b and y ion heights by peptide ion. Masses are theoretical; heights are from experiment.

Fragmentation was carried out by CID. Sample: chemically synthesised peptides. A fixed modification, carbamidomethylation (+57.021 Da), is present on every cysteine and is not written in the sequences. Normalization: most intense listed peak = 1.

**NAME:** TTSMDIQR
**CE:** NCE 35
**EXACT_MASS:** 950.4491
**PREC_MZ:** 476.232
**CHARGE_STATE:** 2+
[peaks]
175.119=0.130 (y1)
203.103=0.250 (b2)
303.178=0.050 (y2)
375.184=0.070 (y6^2)
416.262=0.060 (y3)
421.175=0.020 (b4)
425.708=0.040 (y7^2)
531.289=0.130 (y4)
536.202=0.030 (b5)
649.286=0.020 (b6)
662.329=0.100 (y5)
749.361=1.000 (y6)
777.345=0.030 (b7)
//

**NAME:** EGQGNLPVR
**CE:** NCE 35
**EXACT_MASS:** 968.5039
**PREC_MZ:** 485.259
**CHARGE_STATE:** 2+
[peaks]
175.119=0.120 (y1)
274.187=0.040 (y2)
315.130=0.020 (b3)
371.240=1.000 (y3)
372.151=0.170 (b4)
392.227=0.080 (y7^2)
598.367=0.080 (y5)
599.278=0.060 (b6)
655.389=0.170 (y6)
795.400=0.010 (b8)
//

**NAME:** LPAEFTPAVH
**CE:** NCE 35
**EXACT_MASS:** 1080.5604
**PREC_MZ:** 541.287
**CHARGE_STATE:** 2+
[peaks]
156.077=0.230 (y1)
211.144=0.280 (b2)
255.145=0.110 (y2)
282.181=0.200 (b3)
326.182=0.050 (y3)
336.179=0.030 (y6^2)
411.224=0.530 (b4)
423.235=0.620 (y4)
436.219=0.100 (y8^2)
524.283=1.000 (y5)
558.292=0.160 (b5)
659.340=0.120 (b6)
671.351=0.580 (y6)
800.394=0.170 (y7)
827.430=0.060 (b8)
871.431=0.320 (y8)
926.498=0.180 (b9)
968.484=0.030 (y9)
//

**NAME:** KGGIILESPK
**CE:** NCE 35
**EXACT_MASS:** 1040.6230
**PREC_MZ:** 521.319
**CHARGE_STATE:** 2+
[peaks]
186.124=0.021 (b2)
243.145=0.021 (b3)
244.166=0.138 (y2)
331.198=0.255 (y3)
356.229=0.064 (b4)
428.761=0.021 (y8^2)
448.266=0.021 (b9^2)
457.271=0.021 (y9^2)
460.240=0.074 (y4)
469.313=0.096 (b5)
573.324=0.181 (y5)
582.397=0.053 (b6)
686.408=0.330 (y6)
711.440=0.213 (b7)
798.472=0.202 (b8)
799.492=0.106 (y7)
856.514=0.170 (y8)
895.525=0.117 (b9)
913.535=1.000 (y9)
//

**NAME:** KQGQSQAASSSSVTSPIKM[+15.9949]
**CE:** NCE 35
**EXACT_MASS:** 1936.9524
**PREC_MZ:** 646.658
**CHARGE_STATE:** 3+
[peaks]
294.148=0.100 (y2)
442.241=0.010 (b4)
443.723=0.020 (b9^2)
483.252=0.020 (y9^2)
487.239=0.020 (b10^2)
504.285=0.340 (y4)
526.768=0.020 (y10^2)
529.273=0.020 (b5)
530.755=0.040 (b11^2)
570.284=0.030 (y11^2)
574.271=0.080 (b12^2)
591.317=0.310 (y5)
605.803=0.150 (y12^2)
623.805=0.340 (b13^2)
657.331=0.050 (b6)
674.329=0.160 (b14^2)
692.365=0.500 (y6)
717.845=0.270 (b15^2)
728.369=0.010 (b7)
766.371=0.010 (b16^2)
791.433=0.090 (y7)
799.406=0.040 (b8)
822.913=0.440 (b17^2)
841.407=0.020 (y17^2)
878.465=0.110 (y8)
886.961=1.000 (b18^2)
905.436=0.020 (y18^2)
965.497=0.030 (y9)
973.470=0.010 (b10)
1052.529=0.020 (y10)
1139.561=0.020 (y11)
1434.682=0.010 (b15)
//

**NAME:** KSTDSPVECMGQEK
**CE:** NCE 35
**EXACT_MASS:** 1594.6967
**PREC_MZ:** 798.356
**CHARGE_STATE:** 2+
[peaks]
317.182=0.039 (b3)
358.185=0.026 (b7^2)
404.214=0.013 (y3)
432.209=0.169 (b4)
441.178=0.013 (y7^2)
461.235=0.026 (y4)
502.721=0.039 (b9^2)
519.241=0.117 (b5)
539.239=0.039 (y9^2)
592.276=0.052 (y5)
596.752=0.026 (b11^2)
616.294=0.013 (b6)
660.782=0.039 (b12^2)
690.792=0.052 (y12^2)
715.362=0.377 (b7)
725.303=0.325 (b13^2)
734.308=1.000 (y13^2)
752.307=0.273 (y6)
844.405=0.208 (b8)
881.349=0.117 (y7)
980.418=0.026 (y8)
1004.435=0.065 (b9)
1077.470=0.338 (y9)
1135.476=0.052 (b10)
1164.502=0.377 (y10)
1279.529=0.039 (y11)
1320.556=0.052 (b12)
1380.577=0.039 (y12)
1449.599=0.078 (b13)
1467.609=0.208 (y13)
//

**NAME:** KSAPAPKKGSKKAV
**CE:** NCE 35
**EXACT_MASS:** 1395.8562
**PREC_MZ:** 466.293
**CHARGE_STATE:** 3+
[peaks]
189.123=0.030 (y2)
317.218=0.045 (y3)
359.235=0.164 (y7^2)
404.756=0.104 (b8^2)
423.282=0.015 (y8^2)
433.266=0.090 (b9^2)
445.313=0.030 (y4)
455.261=0.418 (b5)
471.808=0.030 (y9^2)
532.345=0.045 (y5)
540.830=0.119 (b11^2)
555.853=0.299 (y11^2)
589.367=0.179 (y6)
591.372=0.313 (y12^2)
604.877=0.149 (b12^2)
634.888=1.000 (y13^2)
640.396=0.164 (b13^2)
680.409=0.119 (b7)
717.462=0.060 (y7)
//

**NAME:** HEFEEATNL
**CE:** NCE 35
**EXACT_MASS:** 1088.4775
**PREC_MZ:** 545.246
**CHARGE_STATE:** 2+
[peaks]
246.145=0.457 (y2)
267.109=0.057 (b2)
347.193=0.314 (y3)
372.153=0.243 (b6^2)
414.177=0.843 (b3)
418.230=0.257 (y4)
422.677=0.529 (b7^2)
479.699=0.600 (b8^2)
672.262=0.329 (b5)
676.315=0.014 (y6)
743.299=1.000 (b6)
844.347=0.929 (b7)
958.390=0.571 (b8)
//

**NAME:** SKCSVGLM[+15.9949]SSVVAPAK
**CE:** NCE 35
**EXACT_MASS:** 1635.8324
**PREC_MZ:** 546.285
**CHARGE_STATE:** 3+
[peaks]
216.134=0.085 (b2)
243.158=0.021 (y5^2)
292.692=0.021 (y6^2)
310.147=0.021 (b6^2)
315.203=0.234 (y3)
366.689=0.085 (b7^2)
376.165=0.043 (b3)
379.724=0.043 (y8^2)
386.240=0.319 (y4)
440.207=0.319 (b8^2)
453.242=0.340 (y9^2)
463.197=0.064 (b4)
483.723=0.106 (b9^2)
485.308=1.000 (y5)
509.784=0.255 (y10^2)
527.239=0.511 (b10^2)
538.294=0.255 (y11^2)
562.265=0.298 (b5)
576.773=0.532 (b11^2)
584.377=0.426 (y6)
587.829=0.106 (y12^2)
619.287=0.106 (b6)
626.307=0.234 (b12^2)
631.345=0.085 (y13^2)
661.826=0.362 (b13^2)
671.409=0.213 (y7)
710.352=0.128 (b14^2)
711.360=0.255 (y14^2)
732.371=0.319 (b7)
745.871=0.085 (b15^2)
758.441=0.468 (y8)
775.407=0.043 (y15^2)
879.406=0.064 (b8)
905.476=0.064 (y9)
//